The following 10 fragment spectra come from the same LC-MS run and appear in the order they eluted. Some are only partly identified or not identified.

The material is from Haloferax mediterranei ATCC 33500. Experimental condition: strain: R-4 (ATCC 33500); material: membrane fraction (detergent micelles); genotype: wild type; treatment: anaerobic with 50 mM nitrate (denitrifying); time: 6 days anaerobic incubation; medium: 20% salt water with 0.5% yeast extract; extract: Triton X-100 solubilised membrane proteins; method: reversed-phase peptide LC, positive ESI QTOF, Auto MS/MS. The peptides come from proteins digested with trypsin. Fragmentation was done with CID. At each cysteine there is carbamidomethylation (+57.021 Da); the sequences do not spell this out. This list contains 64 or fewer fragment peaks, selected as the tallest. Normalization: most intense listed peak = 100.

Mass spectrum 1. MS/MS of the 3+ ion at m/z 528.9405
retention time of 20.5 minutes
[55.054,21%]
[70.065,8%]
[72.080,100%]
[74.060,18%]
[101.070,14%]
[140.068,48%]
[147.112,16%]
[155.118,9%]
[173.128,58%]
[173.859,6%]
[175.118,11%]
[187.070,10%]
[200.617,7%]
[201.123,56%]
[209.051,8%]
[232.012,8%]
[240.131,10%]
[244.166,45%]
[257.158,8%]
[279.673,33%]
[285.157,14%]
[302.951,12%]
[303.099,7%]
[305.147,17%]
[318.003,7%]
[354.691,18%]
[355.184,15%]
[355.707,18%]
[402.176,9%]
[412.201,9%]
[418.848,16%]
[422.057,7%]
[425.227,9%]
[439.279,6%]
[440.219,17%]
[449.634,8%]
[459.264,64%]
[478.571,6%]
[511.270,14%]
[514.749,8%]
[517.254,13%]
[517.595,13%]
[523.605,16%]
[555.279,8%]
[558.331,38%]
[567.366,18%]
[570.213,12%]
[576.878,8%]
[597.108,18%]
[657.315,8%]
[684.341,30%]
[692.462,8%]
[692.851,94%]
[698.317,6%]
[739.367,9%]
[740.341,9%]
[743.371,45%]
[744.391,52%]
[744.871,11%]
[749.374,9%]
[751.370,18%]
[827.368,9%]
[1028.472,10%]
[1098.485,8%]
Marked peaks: 72.080: imm V | 692.851: y13²⁺ | 459.264: y4 | 173.128: a2 | 201.123: b2 | 744.391: y7 | 743.371: y14²⁺ | 558.331: y5 | 279.673: y5²⁺ | 684.341: y13-NH3²⁺ | 74.060: imm T | 354.691: b7-H2O²⁺ | 355.184: b7-NH3²⁺ | 285.157: internal VNA | 101.070: imm Q | 175.118: y1 | 187.070: internal GQ[Deamidated] | 412.201: b8-H2O²⁺ | 257.158: y2-NH3 | 70.065: imm P
Putative IDs:
#1 VTSRPGQDGQ[Deamidated]VNAVR (65%)

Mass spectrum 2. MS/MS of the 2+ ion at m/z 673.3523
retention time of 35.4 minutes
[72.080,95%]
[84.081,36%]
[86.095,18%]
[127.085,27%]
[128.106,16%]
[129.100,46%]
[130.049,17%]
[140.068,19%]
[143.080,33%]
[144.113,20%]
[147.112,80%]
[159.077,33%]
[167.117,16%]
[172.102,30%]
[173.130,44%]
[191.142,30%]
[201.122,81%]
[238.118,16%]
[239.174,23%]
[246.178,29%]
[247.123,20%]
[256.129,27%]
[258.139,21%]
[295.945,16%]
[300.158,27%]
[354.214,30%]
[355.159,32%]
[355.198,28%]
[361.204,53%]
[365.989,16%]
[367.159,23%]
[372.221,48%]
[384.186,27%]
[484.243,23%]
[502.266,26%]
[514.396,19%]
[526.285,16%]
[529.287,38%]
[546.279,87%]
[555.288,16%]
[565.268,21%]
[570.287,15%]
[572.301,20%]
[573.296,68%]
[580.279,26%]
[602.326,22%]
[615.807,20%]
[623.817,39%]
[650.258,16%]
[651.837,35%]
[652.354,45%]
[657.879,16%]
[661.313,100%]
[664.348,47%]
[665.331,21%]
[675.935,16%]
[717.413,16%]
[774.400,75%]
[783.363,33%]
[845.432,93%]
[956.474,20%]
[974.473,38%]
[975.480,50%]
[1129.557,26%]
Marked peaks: 661.313: y6 | 72.080: imm V | 845.432: y8 | 546.279: y5 | 201.122: b2 | 147.112: y1 | 774.400: y7 | 573.296: y10²⁺ | 361.204: y3 | 372.221: b3 | 664.348: prec-H2O²⁺ | 173.130: a2 | 623.817: y11²⁺ | 974.473: y9 | 84.081: imm K-NH3 | 354.214: b3-H2O | 246.178: y2 | 355.198: b3-NH3 | 484.243: b4-NH3 | 572.301: b5 | 956.474: y9-H2O | 86.095: imm L/I | 555.288: b5-NH3
Putative IDs:
#1 VTK[Carbamyl]EALDANDVK (90%)

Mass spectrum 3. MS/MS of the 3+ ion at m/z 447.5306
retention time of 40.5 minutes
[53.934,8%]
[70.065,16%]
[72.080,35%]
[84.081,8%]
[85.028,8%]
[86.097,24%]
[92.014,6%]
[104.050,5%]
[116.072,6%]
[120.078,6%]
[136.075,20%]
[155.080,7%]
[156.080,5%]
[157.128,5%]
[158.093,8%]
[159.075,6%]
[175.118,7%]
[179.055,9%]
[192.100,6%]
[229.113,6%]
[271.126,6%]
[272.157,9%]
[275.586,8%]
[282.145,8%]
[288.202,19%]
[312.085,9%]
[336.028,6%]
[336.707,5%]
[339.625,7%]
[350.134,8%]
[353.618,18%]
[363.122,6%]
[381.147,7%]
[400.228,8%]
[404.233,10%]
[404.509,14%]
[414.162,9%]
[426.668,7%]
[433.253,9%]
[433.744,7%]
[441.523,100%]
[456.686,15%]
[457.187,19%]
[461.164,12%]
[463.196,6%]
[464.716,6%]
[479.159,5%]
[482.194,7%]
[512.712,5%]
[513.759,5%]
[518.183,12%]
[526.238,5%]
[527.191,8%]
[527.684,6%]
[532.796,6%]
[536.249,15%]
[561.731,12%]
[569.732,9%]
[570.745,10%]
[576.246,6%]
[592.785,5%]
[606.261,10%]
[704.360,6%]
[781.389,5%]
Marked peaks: 441.523: prec-H2O³⁺ | 72.080: imm V | 86.097: imm L/I | 288.202: y2 | 456.686: y8²⁺ | 404.509: y11³⁺ | 561.731: y10-H2O²⁺ | 606.261: y11²⁺ | 570.745: y10²⁺ | 272.157: a3 | 158.093: y1-NH3 | 282.145: b3-H2O | 175.118: y1 | 512.712: y9-NH3²⁺
Putative IDs:
#1 EAVEAGEVDDLR and a potassium ion in place of a proton (+37.956 Da), position not fixed by the fragments (30%)

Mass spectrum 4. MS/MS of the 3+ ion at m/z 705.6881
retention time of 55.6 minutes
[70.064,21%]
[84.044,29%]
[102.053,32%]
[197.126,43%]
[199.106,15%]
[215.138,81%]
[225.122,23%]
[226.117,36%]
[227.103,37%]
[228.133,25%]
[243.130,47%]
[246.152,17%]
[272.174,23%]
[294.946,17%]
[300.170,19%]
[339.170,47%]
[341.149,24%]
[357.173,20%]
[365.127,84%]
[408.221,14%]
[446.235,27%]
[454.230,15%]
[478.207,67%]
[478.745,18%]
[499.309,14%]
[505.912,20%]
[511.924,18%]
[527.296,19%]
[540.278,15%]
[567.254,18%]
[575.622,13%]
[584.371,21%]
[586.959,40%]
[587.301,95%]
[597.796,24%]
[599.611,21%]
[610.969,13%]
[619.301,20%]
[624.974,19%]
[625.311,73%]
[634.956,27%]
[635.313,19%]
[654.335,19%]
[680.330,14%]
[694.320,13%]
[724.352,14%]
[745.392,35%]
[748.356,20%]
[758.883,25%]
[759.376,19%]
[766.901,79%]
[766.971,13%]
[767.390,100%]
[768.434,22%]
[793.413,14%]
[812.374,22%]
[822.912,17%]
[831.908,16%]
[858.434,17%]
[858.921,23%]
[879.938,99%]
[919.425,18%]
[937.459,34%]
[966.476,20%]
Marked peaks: 879.938: y15²⁺ | 215.138: a2 | 766.901: y13²⁺ | 339.170: b3-H2O | 243.130: b2 | 586.959: y15³⁺ | 102.053: a1 | 84.044: imm E-H2O | 446.235: y4 | 597.796: y10²⁺ | 225.122: b2-H2O | 812.374: y7-NH3 | 70.064: imm P | 357.173: b3 | 966.476: y8 | 654.335: y11²⁺ | 624.974: y16³⁺ | 635.313: b11-NH3²⁺ | 246.152: y2 | 822.912: y14-NH3²⁺ | 454.230: b4 | 540.278: y9²⁺ | 680.330: b6
Putative IDs:
#1 EINPEPQLDIHPK[Carbamyl]DAEAR (85%)

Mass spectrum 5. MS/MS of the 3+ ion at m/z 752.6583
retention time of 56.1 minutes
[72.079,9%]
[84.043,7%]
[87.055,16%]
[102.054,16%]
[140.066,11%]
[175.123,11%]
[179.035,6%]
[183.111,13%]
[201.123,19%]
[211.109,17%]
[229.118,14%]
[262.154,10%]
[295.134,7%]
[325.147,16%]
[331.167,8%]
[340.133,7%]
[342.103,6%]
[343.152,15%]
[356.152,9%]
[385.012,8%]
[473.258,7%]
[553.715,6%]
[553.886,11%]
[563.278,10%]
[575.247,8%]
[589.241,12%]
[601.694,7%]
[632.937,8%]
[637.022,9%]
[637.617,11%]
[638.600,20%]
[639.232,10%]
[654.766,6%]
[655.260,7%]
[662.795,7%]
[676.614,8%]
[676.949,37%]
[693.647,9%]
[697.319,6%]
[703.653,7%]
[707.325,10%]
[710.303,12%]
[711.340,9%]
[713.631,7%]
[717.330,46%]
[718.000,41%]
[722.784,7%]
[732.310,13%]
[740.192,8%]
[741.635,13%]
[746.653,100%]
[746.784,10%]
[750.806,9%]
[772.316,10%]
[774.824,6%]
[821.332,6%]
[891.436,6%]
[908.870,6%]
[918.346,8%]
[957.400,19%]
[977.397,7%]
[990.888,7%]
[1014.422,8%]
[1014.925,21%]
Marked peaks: 746.653: prec-H2O³⁺ | 638.600: y17³⁺ | 957.400: y17²⁺ | 201.123: a2 | 211.109: b2-H2O | 325.147: b3-H2O | 102.054: a1 | 87.055: imm N | 229.118: b2 | 563.278: y5 | 72.079: imm V | 676.614: y18³⁺ | 1014.422: y18²⁺ | 84.043: imm E-H2O | 821.332: y14-NH3²⁺ | 908.870: y16²⁺
Putative IDs:
#1 EVNPSADVQQAMEQQTSAER plus a potassium ion in place of a proton (+37.956 Da), site not determined (40%)

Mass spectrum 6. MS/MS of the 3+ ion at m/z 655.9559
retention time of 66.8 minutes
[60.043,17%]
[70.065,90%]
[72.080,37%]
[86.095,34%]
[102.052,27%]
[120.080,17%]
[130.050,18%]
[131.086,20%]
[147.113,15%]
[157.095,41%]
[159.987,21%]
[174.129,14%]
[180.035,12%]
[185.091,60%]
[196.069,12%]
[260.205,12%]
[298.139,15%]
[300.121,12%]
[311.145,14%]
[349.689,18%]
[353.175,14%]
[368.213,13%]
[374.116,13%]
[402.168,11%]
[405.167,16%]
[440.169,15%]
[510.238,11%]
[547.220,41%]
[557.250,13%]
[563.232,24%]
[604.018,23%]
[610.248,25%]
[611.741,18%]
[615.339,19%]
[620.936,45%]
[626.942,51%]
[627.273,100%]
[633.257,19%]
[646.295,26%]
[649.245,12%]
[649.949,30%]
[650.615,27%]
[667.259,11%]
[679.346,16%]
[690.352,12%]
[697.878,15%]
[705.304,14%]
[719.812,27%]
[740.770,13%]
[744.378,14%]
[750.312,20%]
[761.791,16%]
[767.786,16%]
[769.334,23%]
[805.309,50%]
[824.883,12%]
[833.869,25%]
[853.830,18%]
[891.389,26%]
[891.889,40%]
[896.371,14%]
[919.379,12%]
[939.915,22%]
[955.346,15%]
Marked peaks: 627.273: y16³⁺ iso1 | 70.065: imm P | 185.091: b2 | 626.942: y16³⁺ | 157.095: a2 | 891.889: y15²⁺ iso1 | 72.080: imm V | 86.095: imm L/I | 649.949: prec-H2O³⁺ | 719.812: y12²⁺ | 891.389: y15²⁺ | 833.869: y14²⁺ | 563.232: y9²⁺ | 939.915: y16²⁺ | 615.339: y5 | 147.113: y1 | 744.378: y6 | 300.121: b3 | 824.883: y14-H2O²⁺
Putative IDs:
#1 SPDEVIAEVDEEEEPIK + a calcium ion in place of two protons (+37.947 Da) (site open) (90%)

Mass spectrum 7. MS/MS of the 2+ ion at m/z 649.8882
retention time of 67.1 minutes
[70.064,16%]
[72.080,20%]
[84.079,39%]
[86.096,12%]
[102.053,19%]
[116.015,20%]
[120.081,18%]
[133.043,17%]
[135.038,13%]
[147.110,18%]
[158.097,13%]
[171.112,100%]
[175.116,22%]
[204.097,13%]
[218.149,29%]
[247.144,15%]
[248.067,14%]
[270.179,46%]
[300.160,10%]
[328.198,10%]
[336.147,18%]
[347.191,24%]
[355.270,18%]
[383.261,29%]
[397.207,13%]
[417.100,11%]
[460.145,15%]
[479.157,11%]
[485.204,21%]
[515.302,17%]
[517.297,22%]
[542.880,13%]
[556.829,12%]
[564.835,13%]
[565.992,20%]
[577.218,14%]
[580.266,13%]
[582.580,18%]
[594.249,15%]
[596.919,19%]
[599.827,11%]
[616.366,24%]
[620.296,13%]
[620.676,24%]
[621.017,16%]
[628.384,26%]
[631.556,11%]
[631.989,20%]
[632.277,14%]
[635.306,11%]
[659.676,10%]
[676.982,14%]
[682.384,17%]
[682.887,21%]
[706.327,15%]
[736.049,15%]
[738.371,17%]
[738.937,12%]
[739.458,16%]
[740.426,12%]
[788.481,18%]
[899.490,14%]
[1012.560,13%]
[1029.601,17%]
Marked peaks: 171.112: b2 | 270.179: b3 | 84.079: imm K-NH3 | 218.149: y2 | 383.261: b4 | 616.366: y6 | 347.191: y3 | 517.297: y5 | 72.080: imm V | 102.053: imm E | 147.110: y1 | 355.270: a4 | 1029.601: y9 | 515.302: y9²⁺ | 899.490: y8-NH3 | 1012.560: y9-NH3 | 564.835: y10²⁺ | 86.096: imm L/I | 328.198: internal K[Carbamyl]VG
Putative IDs:
#1 GIVLEK[Carbamyl]VGIEAK (85%)

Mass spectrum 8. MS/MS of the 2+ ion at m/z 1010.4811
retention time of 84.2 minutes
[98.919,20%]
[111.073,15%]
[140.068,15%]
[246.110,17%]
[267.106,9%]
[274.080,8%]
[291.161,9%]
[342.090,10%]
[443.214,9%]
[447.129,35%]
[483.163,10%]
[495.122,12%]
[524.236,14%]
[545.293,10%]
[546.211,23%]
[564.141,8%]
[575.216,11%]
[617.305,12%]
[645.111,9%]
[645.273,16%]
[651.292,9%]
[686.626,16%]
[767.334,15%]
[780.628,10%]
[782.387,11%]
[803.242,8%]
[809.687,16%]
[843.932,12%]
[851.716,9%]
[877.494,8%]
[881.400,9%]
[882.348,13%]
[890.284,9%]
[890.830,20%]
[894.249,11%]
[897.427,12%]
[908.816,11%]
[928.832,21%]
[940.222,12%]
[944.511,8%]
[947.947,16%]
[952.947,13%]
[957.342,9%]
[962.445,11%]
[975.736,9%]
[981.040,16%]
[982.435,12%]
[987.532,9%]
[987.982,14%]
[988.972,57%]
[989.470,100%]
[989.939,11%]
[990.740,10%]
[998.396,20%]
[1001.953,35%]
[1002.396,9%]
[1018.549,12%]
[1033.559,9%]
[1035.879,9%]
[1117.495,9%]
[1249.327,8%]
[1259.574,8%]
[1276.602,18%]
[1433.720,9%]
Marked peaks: 447.129: b4 | 1001.953: prec-NH3²⁺ | 546.211: b5 | 1276.602: y10 | 645.273: b6 | 952.947: y16²⁺ | 897.427: y7 | 782.387: y6 | 881.400: b8 | 1259.574: y10-NH3
Putative IDs:
#1 DSDEVVVHELDTK[Carbamyl]FGMR (80%)

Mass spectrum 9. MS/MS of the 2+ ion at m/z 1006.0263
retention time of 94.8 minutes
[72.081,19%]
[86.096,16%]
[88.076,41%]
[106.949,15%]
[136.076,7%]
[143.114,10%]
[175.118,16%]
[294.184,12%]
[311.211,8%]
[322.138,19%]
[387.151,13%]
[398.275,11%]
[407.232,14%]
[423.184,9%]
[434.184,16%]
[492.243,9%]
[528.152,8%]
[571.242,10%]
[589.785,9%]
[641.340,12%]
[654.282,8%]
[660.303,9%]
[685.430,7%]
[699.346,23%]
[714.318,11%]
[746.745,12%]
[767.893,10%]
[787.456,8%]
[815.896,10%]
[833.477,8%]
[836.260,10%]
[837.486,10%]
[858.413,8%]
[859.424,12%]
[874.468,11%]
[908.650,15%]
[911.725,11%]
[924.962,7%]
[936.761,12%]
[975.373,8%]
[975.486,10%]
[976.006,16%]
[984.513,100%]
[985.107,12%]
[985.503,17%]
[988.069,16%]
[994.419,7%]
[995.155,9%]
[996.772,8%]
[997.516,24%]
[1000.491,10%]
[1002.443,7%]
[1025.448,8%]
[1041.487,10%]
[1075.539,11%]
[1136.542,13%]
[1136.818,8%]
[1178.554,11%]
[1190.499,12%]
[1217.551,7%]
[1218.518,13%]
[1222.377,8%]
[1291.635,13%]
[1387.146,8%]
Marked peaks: none made
Putative IDs: no confident match

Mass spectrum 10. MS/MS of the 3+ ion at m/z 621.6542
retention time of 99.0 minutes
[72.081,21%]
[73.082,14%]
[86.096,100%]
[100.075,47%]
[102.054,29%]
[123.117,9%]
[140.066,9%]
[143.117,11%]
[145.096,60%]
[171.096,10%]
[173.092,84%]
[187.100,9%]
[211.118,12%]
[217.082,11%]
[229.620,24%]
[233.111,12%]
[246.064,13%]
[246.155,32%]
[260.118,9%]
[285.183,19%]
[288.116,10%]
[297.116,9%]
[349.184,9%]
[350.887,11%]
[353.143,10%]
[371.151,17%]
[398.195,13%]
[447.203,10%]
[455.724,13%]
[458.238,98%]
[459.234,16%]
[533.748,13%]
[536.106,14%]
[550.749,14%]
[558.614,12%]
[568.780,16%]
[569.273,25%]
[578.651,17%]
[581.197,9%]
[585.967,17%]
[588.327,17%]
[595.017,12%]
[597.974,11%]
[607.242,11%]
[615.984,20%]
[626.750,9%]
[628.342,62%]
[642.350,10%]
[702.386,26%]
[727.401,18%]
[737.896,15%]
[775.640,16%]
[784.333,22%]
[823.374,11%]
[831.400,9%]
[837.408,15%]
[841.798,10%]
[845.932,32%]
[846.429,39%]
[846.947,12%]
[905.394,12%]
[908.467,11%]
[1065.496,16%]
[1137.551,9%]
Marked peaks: 86.096: imm L/I | 458.238: y4 | 173.092: b2 | 628.342: y6 | 145.096: a2 | 846.429: y16²⁺ iso1 | 845.932: y16²⁺ | 246.155: y2 | 102.054: imm E | 702.386: y13²⁺ | 229.620: y4²⁺ | 72.081: imm V | 615.984: prec-NH3³⁺ | 727.401: y7 | 371.151: b4-H2O | 588.327: y11²⁺ | 1065.496: b10 | 737.896: y14²⁺ | 837.408: y16-NH3²⁺ | 597.974: y17³⁺ | 217.082: internal SE | 288.116: internal SEA
Putative IDs:
#1 ATSEAVELLEAVGIPDAR with a sodium ion in place of a proton (+21.982 Da) (unlocalised) (90%)